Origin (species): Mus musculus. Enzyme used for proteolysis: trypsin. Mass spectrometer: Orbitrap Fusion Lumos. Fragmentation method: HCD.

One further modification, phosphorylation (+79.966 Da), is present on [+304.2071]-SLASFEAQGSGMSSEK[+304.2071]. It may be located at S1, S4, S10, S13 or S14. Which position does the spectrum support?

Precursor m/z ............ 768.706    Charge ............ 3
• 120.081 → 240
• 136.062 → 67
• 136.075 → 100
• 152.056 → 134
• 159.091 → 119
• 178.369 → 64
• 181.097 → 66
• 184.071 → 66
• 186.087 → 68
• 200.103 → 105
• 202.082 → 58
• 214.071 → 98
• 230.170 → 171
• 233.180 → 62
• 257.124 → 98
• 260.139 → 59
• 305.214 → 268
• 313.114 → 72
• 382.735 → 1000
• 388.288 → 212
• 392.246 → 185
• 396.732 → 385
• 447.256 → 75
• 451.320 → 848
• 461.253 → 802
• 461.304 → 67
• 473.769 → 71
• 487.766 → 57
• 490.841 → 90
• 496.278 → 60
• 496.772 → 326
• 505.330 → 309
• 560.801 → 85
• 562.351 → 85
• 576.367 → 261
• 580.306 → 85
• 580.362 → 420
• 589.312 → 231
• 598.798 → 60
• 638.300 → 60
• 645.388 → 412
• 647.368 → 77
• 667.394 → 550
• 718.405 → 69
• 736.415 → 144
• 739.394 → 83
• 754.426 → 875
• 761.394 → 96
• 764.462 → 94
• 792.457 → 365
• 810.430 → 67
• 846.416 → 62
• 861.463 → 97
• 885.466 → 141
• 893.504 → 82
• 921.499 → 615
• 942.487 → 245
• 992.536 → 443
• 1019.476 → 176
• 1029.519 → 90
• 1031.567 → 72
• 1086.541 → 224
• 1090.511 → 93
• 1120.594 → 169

Modified at S4: [+304.2071]-SLAS[+79.9663]FEAQGSGMSSEK[+304.2071]. Evidence: b1 at 392.246, b2 at 505.330 and b3 at 576.367. Fits S4. Does not fit S1. b6 at 1019.476, y8 at 1086.541 and b7 at 1090.511 will fit S4 but will not fit S10. What is seen for y4 at 754.426, y6 at 942.487 and y8 at 1086.541 fits S4 and does not fit S13.

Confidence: high, 99%
Annotated peaks: 451.320 y1, 580.362 y2, 667.394 y3, 754.426 y4, 885.466 y5, 942.487 y6, 1029.519 y7, 1086.541 y8, 392.246 b1, 505.330 b2, 576.367 b3, 1019.476 b6, 1090.511 b7, 562.351 y2-H2O, 736.415 y4-H2O, 598.798 y9-H2O^2, 645.388 b4-H3PO4, 792.457 b5-H3PO4, 921.499 b6-H3PO4, 992.536 b7-H3PO4, 1120.594 b8-H3PO4, 184.071 int. GSG-H2O, 186.087 int. QG, 200.103 int. AQ, 202.082 int. GSG, 257.124 int. AQG, 120.081 imm. F, 305.214 cleaved tag